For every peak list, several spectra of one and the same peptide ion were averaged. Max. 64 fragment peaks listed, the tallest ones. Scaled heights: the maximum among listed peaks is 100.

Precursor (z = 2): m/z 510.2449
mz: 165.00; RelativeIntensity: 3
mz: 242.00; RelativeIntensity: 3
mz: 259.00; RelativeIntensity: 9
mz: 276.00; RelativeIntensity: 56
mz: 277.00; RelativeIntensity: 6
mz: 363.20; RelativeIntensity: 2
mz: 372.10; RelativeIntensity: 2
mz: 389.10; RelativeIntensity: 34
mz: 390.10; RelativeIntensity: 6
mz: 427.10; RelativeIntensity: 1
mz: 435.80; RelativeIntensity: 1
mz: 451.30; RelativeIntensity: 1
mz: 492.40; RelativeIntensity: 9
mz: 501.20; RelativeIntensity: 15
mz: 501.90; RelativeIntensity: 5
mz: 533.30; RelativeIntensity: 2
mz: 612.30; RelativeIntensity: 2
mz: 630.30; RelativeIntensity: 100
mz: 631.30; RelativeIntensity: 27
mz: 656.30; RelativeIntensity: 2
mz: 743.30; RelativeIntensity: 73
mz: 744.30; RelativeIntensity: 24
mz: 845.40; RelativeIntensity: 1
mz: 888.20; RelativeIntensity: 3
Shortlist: {"MQELQNEK": "very high"}
PTMs: none | Molecular formula: C41H70N12O16S | Calculated mass: 1018.4753 Da | Bonds covered: 4 of 7
Fragment assignments:
mz: 165.00; RelativeIntensity: 3; assignment: ?
mz: 242.00; RelativeIntensity: 3; assignment: b2-H2O
mz: 259.00; RelativeIntensity: 9; assignment: y2-NH3
mz: 276.00; RelativeIntensity: 56; assignment: y2
mz: 277.00; RelativeIntensity: 6; assignment: ?
mz: 363.20; RelativeIntensity: 2; assignment: ?
mz: 372.10; RelativeIntensity: 2; assignment: ?
mz: 389.10; RelativeIntensity: 34; assignment: b3
mz: 390.10; RelativeIntensity: 6; assignment: ?
mz: 427.10; RelativeIntensity: 1; assignment: ?
mz: 435.80; RelativeIntensity: 1; assignment: ?
mz: 451.30; RelativeIntensity: 1; assignment: ?
mz: 492.40; RelativeIntensity: 9; assignment: ?
mz: 501.20; RelativeIntensity: 15; assignment: ?
mz: 501.90; RelativeIntensity: 5; assignment: ?
mz: 533.30; RelativeIntensity: 2; assignment: ?
mz: 612.30; RelativeIntensity: 2; assignment: b5-H2O
mz: 630.30; RelativeIntensity: 100; assignment: b5
mz: 631.30; RelativeIntensity: 27; assignment: ?
mz: 656.30; RelativeIntensity: 2; assignment: ?
mz: 743.30; RelativeIntensity: 73; assignment: y6-NH3
mz: 744.30; RelativeIntensity: 24; assignment: ?
mz: 845.40; RelativeIntensity: 1; assignment: ?
mz: 888.20; RelativeIntensity: 3; assignment: y7

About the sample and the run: Biological source: Gallus gallus. Fragment ions were generated by CID. Fragment m/z values are accurate only to about 0.5.